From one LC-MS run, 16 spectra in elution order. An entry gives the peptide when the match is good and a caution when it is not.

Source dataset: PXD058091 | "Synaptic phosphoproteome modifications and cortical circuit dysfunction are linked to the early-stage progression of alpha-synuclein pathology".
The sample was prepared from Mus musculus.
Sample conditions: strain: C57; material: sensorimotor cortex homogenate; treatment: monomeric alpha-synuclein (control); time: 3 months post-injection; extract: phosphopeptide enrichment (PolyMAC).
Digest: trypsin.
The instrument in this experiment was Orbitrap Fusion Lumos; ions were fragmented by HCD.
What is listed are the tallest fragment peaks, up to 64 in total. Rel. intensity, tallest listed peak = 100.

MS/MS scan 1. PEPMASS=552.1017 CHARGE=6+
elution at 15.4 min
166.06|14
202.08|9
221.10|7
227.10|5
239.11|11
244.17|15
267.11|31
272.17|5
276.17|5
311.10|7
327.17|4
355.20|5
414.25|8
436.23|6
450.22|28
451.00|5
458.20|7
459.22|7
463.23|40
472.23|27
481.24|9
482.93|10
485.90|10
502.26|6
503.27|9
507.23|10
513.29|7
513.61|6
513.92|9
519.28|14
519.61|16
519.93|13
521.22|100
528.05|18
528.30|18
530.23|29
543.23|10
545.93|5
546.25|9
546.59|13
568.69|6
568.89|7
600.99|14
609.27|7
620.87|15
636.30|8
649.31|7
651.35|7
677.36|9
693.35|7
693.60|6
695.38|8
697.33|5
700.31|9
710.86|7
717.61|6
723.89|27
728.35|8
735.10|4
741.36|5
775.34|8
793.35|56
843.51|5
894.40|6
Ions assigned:
- 502.26: y9^2
- 227.10: b2
What it could be:
1. EPLSSSPFSHSPETRPPTSEGPC[Carbamidomethyl]TGPRDAVK, probability 50%
2. SNAVS[Phospho]PTRNEENGAPEKPVEKPHEKPETR, probability 5%
3. another sequence or form, probability 45%

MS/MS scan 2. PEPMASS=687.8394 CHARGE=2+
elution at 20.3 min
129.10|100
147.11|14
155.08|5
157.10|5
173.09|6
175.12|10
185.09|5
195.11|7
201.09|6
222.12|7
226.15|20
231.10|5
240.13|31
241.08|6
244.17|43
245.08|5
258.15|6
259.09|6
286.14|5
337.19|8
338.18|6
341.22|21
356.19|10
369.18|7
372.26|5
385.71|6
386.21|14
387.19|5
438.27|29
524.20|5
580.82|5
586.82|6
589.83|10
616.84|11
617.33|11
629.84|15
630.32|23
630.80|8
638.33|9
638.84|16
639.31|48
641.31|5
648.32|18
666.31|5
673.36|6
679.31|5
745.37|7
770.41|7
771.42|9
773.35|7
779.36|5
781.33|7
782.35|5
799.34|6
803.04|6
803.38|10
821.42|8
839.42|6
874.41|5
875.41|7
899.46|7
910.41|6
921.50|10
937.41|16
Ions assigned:
- 147.11: y1
- 244.17: y2
- 341.22: y3
- 438.27: y4
- 921.50: y9
- 937.41: b9
- 129.10: y1-H2O
- 226.15: y2-H2O
- 356.19: b4-H3PO4
- 839.42: b9-H3PO4
- 387.19: internal GSEL
What it could be:
1. KGTS[Phospho]PGSELPPPK, probability 65%
2. KGT[Phospho]SPGSELPPPK, probability 20%
Localization is not certain.
From protein: Protein PRRC2A (Prrc2a, Q7TSC1)
Position in protein: 375-387

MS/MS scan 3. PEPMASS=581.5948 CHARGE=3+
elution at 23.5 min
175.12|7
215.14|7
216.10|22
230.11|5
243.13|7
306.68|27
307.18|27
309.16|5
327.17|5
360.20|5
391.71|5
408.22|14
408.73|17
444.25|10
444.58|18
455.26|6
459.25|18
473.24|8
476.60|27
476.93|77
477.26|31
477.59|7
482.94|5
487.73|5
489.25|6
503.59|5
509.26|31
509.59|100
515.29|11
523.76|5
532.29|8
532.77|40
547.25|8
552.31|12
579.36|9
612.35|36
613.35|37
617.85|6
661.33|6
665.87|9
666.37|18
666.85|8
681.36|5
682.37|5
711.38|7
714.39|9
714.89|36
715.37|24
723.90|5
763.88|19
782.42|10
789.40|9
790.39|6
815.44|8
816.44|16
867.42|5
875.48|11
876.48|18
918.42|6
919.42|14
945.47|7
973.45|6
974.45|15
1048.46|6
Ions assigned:
- 477.26: y4
- 789.40: y7
- 509.26: y9^2
- 215.14: b2
What it could be:
1. LTSS[Phospho]C[Carbamidomethyl]PDLPSQSDKK, probability 45%
2. LTS[Phospho]SC[Carbamidomethyl]PDLPSQSDKK, probability 35%
3. LTSSC[Carbamidomethyl]PDLPS[Phospho]QSDKK, probability 5%
4. another sequence or form, probability 15%
Localization is not certain.
From protein: Syntaxin-17 (Stx17, Q9D0I4)
Position in protein: 285-299

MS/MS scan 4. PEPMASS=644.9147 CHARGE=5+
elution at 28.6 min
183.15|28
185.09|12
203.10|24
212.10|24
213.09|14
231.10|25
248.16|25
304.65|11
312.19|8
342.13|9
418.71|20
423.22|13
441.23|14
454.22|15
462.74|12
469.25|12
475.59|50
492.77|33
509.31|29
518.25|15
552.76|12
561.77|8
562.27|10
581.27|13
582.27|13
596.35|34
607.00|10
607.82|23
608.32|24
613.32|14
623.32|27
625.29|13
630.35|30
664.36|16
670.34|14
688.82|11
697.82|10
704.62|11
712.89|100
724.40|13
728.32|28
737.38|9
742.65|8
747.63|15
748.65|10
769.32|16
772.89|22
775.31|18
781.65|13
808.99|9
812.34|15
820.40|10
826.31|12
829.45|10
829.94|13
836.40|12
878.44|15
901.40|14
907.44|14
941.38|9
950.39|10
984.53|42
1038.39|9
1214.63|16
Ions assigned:
- 509.31: y5
- 596.35: y6
- 772.89: y15^2
- 878.44: y17^2
- 423.22: b3
- 304.65: b5^2
- 836.40: b7
- 418.71: b7^2
- 907.44: b8
- 454.22: b8^2
- 518.25: b9^2
- 561.77: b10^2
- 697.82: b13^2
- 829.45: y17-H3PO4^2
- 203.10: b3-H2O^2
- 552.76: b10-H2O^2
- 581.27: b11-H2O^2
- 688.82: b13-H2O^2
- 562.27: b10^2 iso1
What it could be:
1. REHANIDAQSGSQAPNPSTTIS[Phospho]PGKSPPPAK, probability 60%
2. REHANIDAQSGSQAPNPSTT[Phospho]ISPGKSPPPAK, probability 5%
3. REHANIDAQSGSQAPNPSTTISPGKS[Phospho]PPPAK, probability 5%
4. REHANIDAQSGSQAPNPS[Phospho]TTISPGKSPPPAK, probability 5%
5. another sequence or form, probability 25%
Localization is not certain.
From protein: NAD-dependent protein deacetylase sirtuin-2 (Sirt2, Q8VDQ8)
Position in protein: 347-377

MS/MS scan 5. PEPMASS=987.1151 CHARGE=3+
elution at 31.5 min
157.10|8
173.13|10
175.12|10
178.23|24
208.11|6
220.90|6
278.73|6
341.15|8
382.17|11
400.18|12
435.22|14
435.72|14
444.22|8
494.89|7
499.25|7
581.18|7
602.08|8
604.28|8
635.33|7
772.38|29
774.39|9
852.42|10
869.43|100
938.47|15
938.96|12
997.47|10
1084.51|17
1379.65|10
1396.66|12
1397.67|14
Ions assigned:
- 175.12: y1
- 604.28: y5
- 772.38: y7
- 869.43: y8
- 435.22: y8^2
- 997.47: y9
- 499.25: y9^2
- 1084.51: y10
- 1396.66: y13
- 852.42: y8-NH3
- 1379.65: y13-NH3
- 400.18: internal QSPS
- 435.72: y8^2 iso1
- 1397.67: y13 iso1
What it could be:
1. AKDQPDGTSLS[Phospho]PAQSPSQSQPPAAC[Carbamidomethyl]TPR, probability 40%
2. AKDQPDGTSLSPAQS[Phospho]PSQSQPPAAC[Carbamidomethyl]TPR, probability 30%
3. AKDQPDGTS[Phospho]LSPAQSPSQSQPPAAC[Carbamidomethyl]TPR, probability 10%
4. AKDQPDGTSLSPAQSPS[Phospho]QSQPPAAC[Carbamidomethyl]TPR, probability 5%
5. another sequence or form, probability 15%
Localization is not certain.

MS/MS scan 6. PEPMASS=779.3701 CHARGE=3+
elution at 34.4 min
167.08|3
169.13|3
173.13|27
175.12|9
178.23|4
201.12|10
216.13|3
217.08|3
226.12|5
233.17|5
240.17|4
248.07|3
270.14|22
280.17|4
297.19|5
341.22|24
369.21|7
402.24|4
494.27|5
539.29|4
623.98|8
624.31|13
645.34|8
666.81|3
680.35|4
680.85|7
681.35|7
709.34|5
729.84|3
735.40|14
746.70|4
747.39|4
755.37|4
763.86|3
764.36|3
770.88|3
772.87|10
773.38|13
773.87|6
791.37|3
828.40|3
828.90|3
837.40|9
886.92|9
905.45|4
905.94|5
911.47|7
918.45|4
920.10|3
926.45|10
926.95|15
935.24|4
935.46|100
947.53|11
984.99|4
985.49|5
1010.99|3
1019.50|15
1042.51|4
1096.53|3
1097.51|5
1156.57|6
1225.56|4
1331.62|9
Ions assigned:
- 175.12: y1
- 645.34: y5
- 1097.51: y9
- 1331.62: y11
- 772.87: y13^2
- 837.40: y14^2
- 886.92: y15^2
- 935.46: y16^2
- 984.99: y17^2
- 201.12: b2
- 763.86: y13-H2O^2
- 764.36: y13-NH3^2
- 926.45: y16-H2O^2
- 926.95: y16-NH3^2
- 1019.50: y18-H3PO4^2
- 270.14: b3-H3PO4
- 369.21: b4-H3PO4
- 173.13: a2
- 539.29: internal PVEGR
- 773.38: y13^2 iso1
- 985.49: y17^2 iso1
What it could be:
1. TVS[Phospho]VPVEGRPHGEHEYHLGR, probability 99%
From protein: Ras/Rap GTPase-activating protein SynGAP (Syngap1, F6SEU4)
Position in protein: 85-104
Order not fixed by the main ion series: T1-V2, G8-R9, P10-H11, G12-E15, Y16-G19

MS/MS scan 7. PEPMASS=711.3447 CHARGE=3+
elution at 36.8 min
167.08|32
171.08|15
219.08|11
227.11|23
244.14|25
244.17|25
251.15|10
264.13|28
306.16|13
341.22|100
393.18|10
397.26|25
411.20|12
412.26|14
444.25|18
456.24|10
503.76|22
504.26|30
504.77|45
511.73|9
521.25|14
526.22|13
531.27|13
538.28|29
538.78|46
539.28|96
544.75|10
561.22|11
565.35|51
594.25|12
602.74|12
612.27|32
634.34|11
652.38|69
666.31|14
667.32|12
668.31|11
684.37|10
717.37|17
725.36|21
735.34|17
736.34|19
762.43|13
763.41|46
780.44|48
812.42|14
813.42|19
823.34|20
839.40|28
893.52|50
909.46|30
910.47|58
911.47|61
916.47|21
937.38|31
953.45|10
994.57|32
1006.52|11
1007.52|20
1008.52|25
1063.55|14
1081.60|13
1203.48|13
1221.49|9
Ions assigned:
- 397.26: y3
- 565.35: y5
- 652.38: y6
- 780.44: y7
- 893.52: y8
- 994.57: y9
- 1081.60: y10
- 244.14: b2
- 823.34: b7
- 937.38: b8
- 526.22: b9^2
- 762.43: y7-H2O
- 763.41: y7-NH3
- 227.11: b2-NH3
- 411.20: b4-NH3
- 612.27: b6-H3PO4
- 725.36: b7-H3PO4
- 839.40: b8-H3PO4
- 953.45: b9-H3PO4
- 561.22: b10-NH3^2
- 1221.49: b11-H2O
- 306.16: internal PAH
What it could be:
1. SRPSS[Phospho]DLNNSTLQSPAHLK, probability 60%
2. SRPS[Phospho]SDLNNSTLQSPAHLK, probability 35%
Localization is not certain.
From protein: Serine/threonine-protein kinase MARK1 (Mark1, Q8VHJ5)
Position in protein: 390-408

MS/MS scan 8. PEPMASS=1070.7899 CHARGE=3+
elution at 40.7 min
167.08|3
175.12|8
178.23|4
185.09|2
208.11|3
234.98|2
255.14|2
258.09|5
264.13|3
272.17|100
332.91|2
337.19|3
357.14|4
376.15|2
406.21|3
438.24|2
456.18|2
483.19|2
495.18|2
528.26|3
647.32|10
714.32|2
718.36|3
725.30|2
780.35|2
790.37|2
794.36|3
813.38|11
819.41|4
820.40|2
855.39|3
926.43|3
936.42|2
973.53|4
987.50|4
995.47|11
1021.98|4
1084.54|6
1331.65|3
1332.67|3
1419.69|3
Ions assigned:
- 175.12: y1
- 272.17: y2
- 647.32: y5
- 718.36: y6
- 819.41: y7
- 987.50: y9
- 1084.54: y10
- 528.26: b5
- 855.39: b8
- 926.43: b9
- 255.14: y2-NH3
- 995.47: b10-H3PO4
- 1331.65: b14-H3PO4
- 167.08: internal SP-H2O
- 185.09: internal SP
- 258.09: internal PC[Carbamidomethyl]
- 337.19: internal PPAA
- 357.14: internal PSGD
- 376.15: internal PYD
What it could be:
1. AAKPC[Carbamidomethyl]PTEAS[Phospho]PPAASPSGDSS[Phospho]PPATAPYDPR, probability 45%
2. AAKPC[Carbamidomethyl]PTEAS[Phospho]PPAAS[Phospho]PSGDSSPPATAPYDPR, probability 20%
3. AAKPC[Carbamidomethyl]PTEAS[Phospho]PPAASPSGDS[Phospho]SPPATAPYDPR, probability 10%
4. AAKPC[Carbamidomethyl]PTEAS[Phospho]PPAASPS[Phospho]GDSSPPATAPYDPR, probability 5%
5. another sequence or form, probability 20%
Localization is not certain.

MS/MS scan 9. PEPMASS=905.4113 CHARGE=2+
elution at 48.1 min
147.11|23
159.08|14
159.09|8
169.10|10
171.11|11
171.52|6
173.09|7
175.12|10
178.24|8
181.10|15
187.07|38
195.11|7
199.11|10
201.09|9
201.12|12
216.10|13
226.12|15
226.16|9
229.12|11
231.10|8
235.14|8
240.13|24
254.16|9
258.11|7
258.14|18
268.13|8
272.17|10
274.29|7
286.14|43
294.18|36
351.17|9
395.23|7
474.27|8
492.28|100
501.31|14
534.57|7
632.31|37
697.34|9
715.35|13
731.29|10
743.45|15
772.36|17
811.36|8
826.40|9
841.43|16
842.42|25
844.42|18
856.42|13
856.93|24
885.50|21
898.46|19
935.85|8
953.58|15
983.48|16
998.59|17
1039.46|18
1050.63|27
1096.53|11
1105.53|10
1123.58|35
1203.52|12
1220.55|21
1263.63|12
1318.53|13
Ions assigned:
- 147.11: y1
- 294.18: y2
- 395.23: y3
- 492.28: y4
- 898.46: y7
- 1123.58: y9
- 187.07: b2
- 286.14: b3
- 1203.52: b10
- 1318.53: b11
- 474.27: y4-H2O
- 1263.63: y11-H3PO4
- 268.13: b3-H2O
- 1105.53: b10-H3PO4
- 1220.55: b11-H3PO4
- 159.08: a2
- 258.14: a3
- 856.42: parent-H3PO4^2
- 171.11: internal AV
- 181.10: internal PT-H2O
- 199.11: internal PT
- 226.12: internal PQ
What it could be:
1. DAVYGT[Phospho]PQKYDPTFK, probability 98%
Order not fixed by the main ion series: D1-A2, Y4-T6, P7-Q8, K9-Y10

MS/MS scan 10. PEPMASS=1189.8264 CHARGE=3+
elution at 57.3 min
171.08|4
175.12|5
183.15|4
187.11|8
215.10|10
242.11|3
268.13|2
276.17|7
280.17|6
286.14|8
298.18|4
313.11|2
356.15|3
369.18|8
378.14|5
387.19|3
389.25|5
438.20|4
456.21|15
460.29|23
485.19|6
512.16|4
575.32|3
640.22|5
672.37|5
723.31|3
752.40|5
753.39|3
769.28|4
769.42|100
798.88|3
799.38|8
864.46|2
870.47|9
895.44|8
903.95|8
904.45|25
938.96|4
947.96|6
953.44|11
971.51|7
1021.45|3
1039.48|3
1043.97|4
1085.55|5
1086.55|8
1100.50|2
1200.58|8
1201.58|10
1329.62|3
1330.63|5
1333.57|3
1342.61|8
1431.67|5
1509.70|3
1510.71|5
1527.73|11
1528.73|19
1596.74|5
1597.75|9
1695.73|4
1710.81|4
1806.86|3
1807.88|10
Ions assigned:
- 864.46: y8
- 1333.57: y23^2
What it could be:
1. ESESDQEPEEEIGMTSEKNDET[Phospho]ESTETSVLK, probability 15%
2. ESESDQEPEEEIGMTSEKNDETESTETS[Phospho]VLK, probability 10%
3. ESESDQEPEEEIGMTS[Phospho]EKNDETESTETSVLK, probability 5%
4. ESESDQEPEEEIGMTSEKNDETES[Phospho]TETSVLK, probability 5%
5. another sequence or form, probability 65%
Localization is not certain.

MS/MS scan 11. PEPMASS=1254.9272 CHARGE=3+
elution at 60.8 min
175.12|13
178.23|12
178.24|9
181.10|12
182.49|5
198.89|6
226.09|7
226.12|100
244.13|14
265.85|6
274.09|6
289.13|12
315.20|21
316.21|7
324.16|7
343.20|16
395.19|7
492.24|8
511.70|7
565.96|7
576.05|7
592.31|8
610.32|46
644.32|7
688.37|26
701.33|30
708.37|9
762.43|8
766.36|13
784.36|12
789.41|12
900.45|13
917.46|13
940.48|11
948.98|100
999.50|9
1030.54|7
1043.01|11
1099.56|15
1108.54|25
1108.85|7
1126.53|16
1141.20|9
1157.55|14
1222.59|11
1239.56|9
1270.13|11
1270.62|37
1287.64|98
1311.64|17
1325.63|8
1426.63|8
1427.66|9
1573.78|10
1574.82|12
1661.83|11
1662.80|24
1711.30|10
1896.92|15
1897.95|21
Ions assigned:
- 175.12: y1
- 492.24: y4
- 688.37: y6
- 789.41: y7
- 917.46: y8
- 1030.54: y9
- 1287.64: y11
- 644.32: y11^2
- 708.37: y12^2
- 1573.78: y14
- 900.45: y16^2
- 1896.92: y17
- 948.98: y17^2
- 999.50: y18^2
- 1043.01: y19^2
- 1099.56: y20^2
- 1270.13: y23^2
- 244.13: b3
- 343.20: b4
- 1270.62: y11-NH3
- 1311.64: y24-H3PO4^2
- 1661.83: y30-H3PO4^2
- 226.12: b3-H2O
- 1126.53: b11-H3PO4
- 315.20: a4
- 289.13: internal C[Carbamidomethyl]K
- 610.32: internal PPEGTK
- 701.33: internal PDSLC[Carbamidomethyl]K
What it could be:
1. ATAVPDSLC[Carbamidomethyl]KT[Phospho]PEDISTPPEGTKPC[Carbamidomethyl]LQTPVTSER, probability 95%
From protein: Ankyrin-2 (Ank2, Q8C8R3)
Position in protein: 3729-3762
Order not fixed by the main ion series: A1-A3, P5-T11, P12-D14, P19-E20, G21-T22, P24-C25, P29-V30, T31-E33

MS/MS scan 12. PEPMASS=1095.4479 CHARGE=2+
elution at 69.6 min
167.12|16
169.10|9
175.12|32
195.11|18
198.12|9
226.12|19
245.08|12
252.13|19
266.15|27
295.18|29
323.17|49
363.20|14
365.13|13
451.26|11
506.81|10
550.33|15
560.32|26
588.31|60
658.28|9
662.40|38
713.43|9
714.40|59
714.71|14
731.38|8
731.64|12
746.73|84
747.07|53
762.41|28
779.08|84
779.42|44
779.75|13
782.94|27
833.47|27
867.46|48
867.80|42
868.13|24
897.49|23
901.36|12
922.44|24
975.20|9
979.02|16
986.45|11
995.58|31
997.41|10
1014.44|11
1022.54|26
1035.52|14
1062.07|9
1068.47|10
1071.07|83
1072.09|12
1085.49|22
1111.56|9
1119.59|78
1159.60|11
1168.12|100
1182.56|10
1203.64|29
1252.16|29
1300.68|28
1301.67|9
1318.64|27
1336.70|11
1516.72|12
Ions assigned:
- 175.12: y1
- 451.26: y3
- 550.33: y4
- 762.41: y6
- 922.44: y7
- 1035.52: y8
- 1318.64: y11
- 1516.72: y13-H3PO4
What it could be:
1. MAEDEES[Phospho]PGELC[Carbamidomethyl]PDVLYR, probability 90%
From protein: Protein misato homolog 1 (Msto1, Q2YDW2)
Position in protein: 35-52
Order not fixed by the main ion series: M1-S7, P8-E10, P13-D14, L16-Y17

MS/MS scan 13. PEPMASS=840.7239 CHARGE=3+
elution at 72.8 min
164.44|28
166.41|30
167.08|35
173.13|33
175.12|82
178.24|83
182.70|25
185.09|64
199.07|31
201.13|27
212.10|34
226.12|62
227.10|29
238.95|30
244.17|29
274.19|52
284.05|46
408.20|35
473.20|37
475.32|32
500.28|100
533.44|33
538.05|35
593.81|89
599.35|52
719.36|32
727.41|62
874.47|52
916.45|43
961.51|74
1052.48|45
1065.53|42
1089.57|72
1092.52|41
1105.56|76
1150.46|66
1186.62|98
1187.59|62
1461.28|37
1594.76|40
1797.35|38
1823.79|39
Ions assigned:
- 175.12: y1
- 274.19: y2
- 500.28: y4
- 599.35: y5
- 727.41: y6
- 874.47: y7
- 961.51: y8
- 1089.57: y10
- 1186.62: y11
- 593.81: y11^2
- 1150.46: b10
- 1052.48: b10-H3PO4
- 167.08: internal PS-H2O
- 173.13: internal VT-CO
- 185.09: internal PS
- 201.13: internal VT
- 226.12: internal PGA
- 227.10: internal PE
What it could be:
1. VVTTHS[Phospho]SGWDPSPGASFQVPEVR, probability 25%
2. VVTTHSS[Phospho]GWDPSPGASFQVPEVR, probability 25%
3. VVT[Phospho]THSSGWDPSPGASFQVPEVR, probability 20%
4. VVTT[Phospho]HSSGWDPSPGASFQVPEVR, probability 15%
Localization is not certain.
From protein: MAP6 domain-containing protein 1 (Map6d1, Q14BB9)
Position in protein: 149-171

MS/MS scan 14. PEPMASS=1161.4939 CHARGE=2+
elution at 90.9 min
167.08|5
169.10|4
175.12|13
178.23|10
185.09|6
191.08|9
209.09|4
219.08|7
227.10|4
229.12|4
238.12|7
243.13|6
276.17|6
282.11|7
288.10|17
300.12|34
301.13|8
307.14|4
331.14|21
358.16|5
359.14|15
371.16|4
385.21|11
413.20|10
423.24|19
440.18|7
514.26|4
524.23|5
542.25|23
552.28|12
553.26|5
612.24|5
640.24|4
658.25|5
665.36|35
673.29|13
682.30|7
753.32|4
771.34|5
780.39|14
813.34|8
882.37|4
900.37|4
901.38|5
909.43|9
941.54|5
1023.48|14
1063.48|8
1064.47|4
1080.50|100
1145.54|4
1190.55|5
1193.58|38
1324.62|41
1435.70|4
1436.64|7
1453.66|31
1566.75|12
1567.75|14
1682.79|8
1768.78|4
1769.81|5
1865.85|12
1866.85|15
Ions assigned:
- 175.12: y1
- 276.17: y2
- 423.24: y3
- 552.28: y4
- 665.36: y5
- 780.39: y6
- 909.43: y7
- 1023.48: y8
- 1080.50: y9
- 1193.58: y10
- 1324.62: y11
- 1453.66: y12
- 1566.75: y13
- 1865.85: y16
- 219.08: b2
- 1063.48: y9-NH3
- 1436.64: y12-NH3
- 288.10: b3-H3PO4
- 359.14: b4-H3PO4
- 658.25: b7-H3PO4
- 771.34: b8-H3PO4
- 900.37: b9-H3PO4
- 191.08: a2
- 167.08: internal PS-H2O
- 169.10: internal AP
- 185.09: internal PS
- 229.12: internal DL
- 243.13: internal LE
- 282.11: internal PSD-H2O
- 300.12: internal PSD
- 358.16: internal DLE
- 371.16: internal APSD
- 413.20: internal PSDL
- 542.25: internal PSDLE
- 673.29: internal PSDLEM
- 1567.75: y13 iso1
- 1866.85: y16 iso1
What it could be:
1. SMS[Phospho]APSDLEMIGNEDLEFTR, probability 95%
From protein: HECT domain E3 ubiquitin protein ligase 4 (Hectd4, E9Q2E4)
Position in protein: 1528-1547
Order not fixed by the main ion series: S1-M2, S3-A4, P5-D7

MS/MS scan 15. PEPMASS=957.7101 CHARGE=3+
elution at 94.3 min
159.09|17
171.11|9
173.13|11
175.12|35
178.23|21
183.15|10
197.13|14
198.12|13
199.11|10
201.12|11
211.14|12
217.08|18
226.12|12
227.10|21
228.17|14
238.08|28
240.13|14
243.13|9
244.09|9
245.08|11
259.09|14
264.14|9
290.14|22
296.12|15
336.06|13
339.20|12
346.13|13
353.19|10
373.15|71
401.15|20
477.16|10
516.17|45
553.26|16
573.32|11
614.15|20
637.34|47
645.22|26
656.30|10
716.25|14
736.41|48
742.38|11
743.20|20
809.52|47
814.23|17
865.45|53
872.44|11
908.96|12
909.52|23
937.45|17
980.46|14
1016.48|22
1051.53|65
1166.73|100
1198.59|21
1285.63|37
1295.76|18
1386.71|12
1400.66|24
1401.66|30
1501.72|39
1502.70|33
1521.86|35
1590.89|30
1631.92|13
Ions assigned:
- 175.12: y1
- 637.34: y5
- 736.41: y6
- 865.45: y7
- 1051.53: y8
- 1285.63: y10
- 1400.66: y11
- 1501.72: y12
- 980.46: y16^2
- 336.06: b3-H3PO4
- 614.15: b5-H3PO4
- 743.20: b6-H3PO4
- 814.23: b7-H3PO4
- 346.13: internal SEE
- 159.09: Imm-W
- 1401.66: y11 iso1
What it could be:
1. [Acetyl]-S[Phospho]GS[Phospho]YDEASEEITDSFWEVGNYKR, probability 85%
2. [Acetyl]-S[Phospho]GSY[Phospho]DEASEEITDSFWEVGNYKR, probability 10%
Localization is not certain.
From protein: Protein kinase C and casein kinase substrate in neurons protein 1 (Pacsin1, Q61644)
Position in protein: 2-24
Order not fixed by the main ion series: S1-A7, S8-I11, S14-F15, G19-K22

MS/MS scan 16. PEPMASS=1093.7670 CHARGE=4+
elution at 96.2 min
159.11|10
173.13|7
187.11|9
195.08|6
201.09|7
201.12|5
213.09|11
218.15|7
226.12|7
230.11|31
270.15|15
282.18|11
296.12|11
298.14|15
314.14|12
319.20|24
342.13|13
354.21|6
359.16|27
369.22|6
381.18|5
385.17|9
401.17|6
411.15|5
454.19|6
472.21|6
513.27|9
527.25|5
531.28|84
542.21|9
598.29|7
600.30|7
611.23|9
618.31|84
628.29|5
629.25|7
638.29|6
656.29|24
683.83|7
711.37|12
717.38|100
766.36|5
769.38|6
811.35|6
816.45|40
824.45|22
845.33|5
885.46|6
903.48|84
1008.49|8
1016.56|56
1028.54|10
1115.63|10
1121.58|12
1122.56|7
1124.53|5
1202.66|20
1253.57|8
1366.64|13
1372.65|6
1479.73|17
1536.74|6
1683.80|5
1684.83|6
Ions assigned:
- 218.15: y2
- 319.20: y3
- 531.28: y5
- 618.31: y6
- 717.38: y7
- 816.45: y8
- 903.48: y9
- 1016.56: y10
- 1115.63: y11
- 1202.66: y12
- 230.11: b2
- 359.16: b3
- 527.25: b5
- 656.29: b6
- 1124.53: b10
- 1253.57: b11
- 1366.64: b12
- 683.83: b12^2
- 1479.73: b13
- 201.12: y2-NH3
- 513.27: y5-H2O
- 600.30: y6-H2O
- 885.46: y9-H2O
- 213.09: b2-NH3
- 342.13: b3-NH3
- 638.29: b6-H2O
- 628.29: a6
- 159.11: internal SV-CO
- 187.11: internal SV
- 201.09: internal AE
- 226.12: internal PQ
- 296.12: internal PDT-H2O
- 298.14: internal EPA
- 314.14: internal PDT
- 354.21: internal PQK
- 385.17: internal PDTA
- 401.17: internal SPDT
- 542.21: internal PEDAE
- 598.29: internal PQKDE
- 711.37: internal PQKDEL
What it could be:
1. TQEPAEPQKDELLGFTDQSFS[Phospho]PEDAESLSVLSVVSPDTAK, probability 60%
2. TQEPAEPQKDELLGFTDQS[Phospho]FSPEDAESLSVLSVVSPDTAK, probability 15%
3. TQEPAEPQKDELLGFTDQSFSPEDAES[Phospho]LSVLSVVSPDTAK, probability 10%
4. TQEPAEPQKDELLGFT[Phospho]DQSFSPEDAESLSVLSVVSPDTAK, probability 10%
Localization is not certain.
From protein: Microtubule-associated protein 1A (Map1a, Q9QYR6)
Position in protein: 1113-1152